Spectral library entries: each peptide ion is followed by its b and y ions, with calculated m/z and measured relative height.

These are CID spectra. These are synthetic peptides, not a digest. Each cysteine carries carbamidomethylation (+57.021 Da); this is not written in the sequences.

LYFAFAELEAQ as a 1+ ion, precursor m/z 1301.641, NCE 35
(642.329 | 300) b5
(660.320 | 200) y6
(713.366 | 400) b6
(807.388 | 100) y7
(842.408 | 1700) b7
(878.425 | 100) y8
(955.492 | 2500) b8
(1025.494 | 400) y9
(1084.535 | 6001) b9
(1155.572 | 10000) b10

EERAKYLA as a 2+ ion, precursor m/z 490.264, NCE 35
(203.139 | 1666) y2
(361.221 | 1042) y6^2
(366.202 | 625) y3
(389.198 | 1250) b6^2
(415.194 | 625) b3
(425.743 | 6665) y7^2
(445.740 | 10000) b7^2
(565.334 | 417) y5
(614.326 | 3958) b5
(721.436 | 208) y6
(777.389 | 2084) b6

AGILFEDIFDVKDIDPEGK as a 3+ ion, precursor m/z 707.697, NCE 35
(242.150 | 1000) b3
(329.674 | 100) y6^2
(355.234 | 1100) b4
(387.187 | 100) y7^2
(430.230 | 1899) y4
(451.235 | 300) y8^2
(500.769 | 1700) y9^2
(502.302 | 900) b5
(545.257 | 300) y5
(558.283 | 1300) y10^2
(631.345 | 1801) b6
(658.341 | 600) y6
(674.861 | 400) b12^2
(688.359 | 2600) y12^2
(732.374 | 500) b13^2
(745.872 | 1600) y13^2
(746.372 | 1100) b7
(773.368 | 700) y7
(788.917 | 200) b14^2
(810.394 | 4600) y14^2
(846.430 | 1300) b15^2
(859.456 | 500) b8
(883.928 | 10000) y15^2
(894.956 | 200) b16^2
(901.463 | 300) y8
(940.470 | 6001) y16^2
(959.478 | 200) b17^2
(987.988 | 200) b18^2
(997.012 | 400) y17^2
(1000.531 | 200) y9
(1006.524 | 300) b9
(1025.523 | 500) y18^2
(1121.551 | 300) b10
(1220.620 | 200) b11

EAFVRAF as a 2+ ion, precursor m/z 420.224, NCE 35
(166.086 | 2300) y1
(201.087 | 300) b2
(237.123 | 1100) y2
(302.166 | 400) b5^2
(320.184 | 2900) y5^2
(348.155 | 300) b3
(393.224 | 10000) y3
(492.293 | 2400) y4
(639.361 | 1300) y5
(674.362 | 200) b6

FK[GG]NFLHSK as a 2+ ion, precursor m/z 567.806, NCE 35
(234.145 | 2300) y2
(242.648 | 700) y4^2
(316.182 | 100) y5^2
(326.166 | 100) b4^2
(371.204 | 3301) y3
(373.203 | 500) y6^2
(390.214 | 2500) b2
(451.238 | 700) b6^2
(484.288 | 2200) y4
(494.754 | 3999) b7^2
(504.257 | 2800) b3
(631.356 | 2100) y5
(651.325 | 900) b4
(745.399 | 10000) y6
(764.409 | 2500) b5
(901.468 | 4500) b6
(987.537 | 400) y7
(988.500 | 1700) b7

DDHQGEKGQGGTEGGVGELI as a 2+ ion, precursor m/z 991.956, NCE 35
(368.120 | 460) b3
(496.179 | 1494) b4
(530.318 | 345) y5
(553.200 | 460) b5
(587.340 | 345) y6
(644.361 | 920) y7
(651.338 | 115) y14^2
(670.279 | 230) b13^2
(682.243 | 2874) b6
(698.790 | 690) b14^2
(715.860 | 230) y15^2
(727.301 | 690) b15^2
(744.370 | 345) y16^2
(773.404 | 345) y8
(776.835 | 3562) b16^2
(805.346 | 1379) b17^2
(808.400 | 690) y17^2
(810.338 | 1724) b7
(867.359 | 1265) b8
(869.867 | 7358) b18^2
(874.452 | 345) y9
(876.929 | 4827) y18^2
(926.409 | 10000) b19^2
(931.473 | 460) y10
(934.443 | 4712) y19^2
(995.418 | 345) b9
(1052.439 | 804) b10
(1109.461 | 920) b11
(1116.553 | 230) y12
(1173.575 | 1494) y13
(1210.508 | 920) b12
(1301.670 | 1379) y14
(1339.551 | 3333) b13
(1396.572 | 690) b14
(1430.712 | 230) y15
(1453.594 | 575) b15
(1487.734 | 2069) y16
(1552.662 | 575) b16
(1615.792 | 345) y17

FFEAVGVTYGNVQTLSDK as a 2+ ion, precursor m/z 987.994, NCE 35
(295.144 | 200) b2
(349.172 | 1100) y3
(424.187 | 400) b3
(462.256 | 300) y4
(495.224 | 1100) b4
(563.304 | 1300) y5
(594.292 | 1100) b5
(613.307 | 100) y11^2
(651.314 | 1300) b6
(691.362 | 1300) y6
(740.886 | 500) y14^2
(750.382 | 2500) b7
(776.404 | 300) y15^2
(790.430 | 700) y7
(840.926 | 600) y16^2
(851.430 | 1100) b8
(904.473 | 1600) y8
(961.495 | 5898) y9
(1014.493 | 700) b9
(1071.515 | 600) b10
(1124.558 | 3899) y10
(1185.557 | 300) b11
(1225.606 | 10000) y11
(1284.626 | 900) b12
(1324.674 | 1300) y12
(1381.696 | 6201) y13
(1412.684 | 600) b13
(1480.764 | 1000) y14
(1513.732 | 300) b14
(1551.801 | 400) y15
(1626.816 | 900) b15
(1713.848 | 200) b16

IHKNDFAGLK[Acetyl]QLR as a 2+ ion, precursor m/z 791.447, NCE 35
(251.150 | 1700) b2
(288.203 | 200) y2
(379.245 | 800) b3
(416.262 | 700) y3
(487.793 | 100) y8^2
(493.288 | 500) b4
(586.367 | 2000) y4
(602.328 | 200) y10^2
(608.315 | 2200) b5
(666.375 | 10000) y11^2
(699.451 | 500) y5
(734.905 | 6201) y12^2
(755.383 | 1200) b6
(756.473 | 3799) y6
(826.421 | 1600) b7
(827.510 | 2900) y7
(883.442 | 300) b8
(974.578 | 4399) y8
(996.526 | 1100) b9
(1089.605 | 2300) y9
(1166.632 | 1000) b10
(1203.648 | 7598) y10
(1294.690 | 300) b11
(1331.743 | 4399) y11
(1407.774 | 600) b12